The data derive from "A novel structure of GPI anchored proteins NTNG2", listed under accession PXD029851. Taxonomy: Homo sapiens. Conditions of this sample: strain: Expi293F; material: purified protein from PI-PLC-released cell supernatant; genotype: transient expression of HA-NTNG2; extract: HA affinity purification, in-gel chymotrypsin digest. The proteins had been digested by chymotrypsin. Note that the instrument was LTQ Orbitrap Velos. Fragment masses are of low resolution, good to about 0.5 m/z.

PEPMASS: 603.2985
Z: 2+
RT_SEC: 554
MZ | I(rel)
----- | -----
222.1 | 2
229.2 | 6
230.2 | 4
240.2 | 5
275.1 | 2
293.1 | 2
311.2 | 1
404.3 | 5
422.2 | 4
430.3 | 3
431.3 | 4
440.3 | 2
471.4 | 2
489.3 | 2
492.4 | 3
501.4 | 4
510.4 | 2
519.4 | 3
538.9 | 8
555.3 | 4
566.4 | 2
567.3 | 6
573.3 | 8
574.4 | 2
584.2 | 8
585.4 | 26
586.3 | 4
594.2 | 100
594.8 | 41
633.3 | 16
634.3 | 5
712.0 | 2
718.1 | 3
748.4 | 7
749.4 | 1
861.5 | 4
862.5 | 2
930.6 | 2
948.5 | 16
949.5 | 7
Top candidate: EKSLDNGRTW [0.99]
Elemental formula: C51H80N16O18
Calculated mass: 1204.5836 Da
Matched intensity: 60%
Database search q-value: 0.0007
Neutral mass: 1204.582 Da
Identified fragments: y4 at 519.4, y5 at 633.3, y6 at 748.4, y7 at 861.5, y7 2+ at 431.3, y8 at 948.5, y9 2+ at 538.9, b5 at 573.3, b2-H2O at 240.2, b4-H2O at 440.3, b5-H2O at 555.3, a4 at 430.3, prec-H2O 2+ at 594.2, b5 isotope at 574.4, y5 isotope at 634.3, y6 isotope at 749.4, y7 isotope at 862.5, y8 isotope at 949.5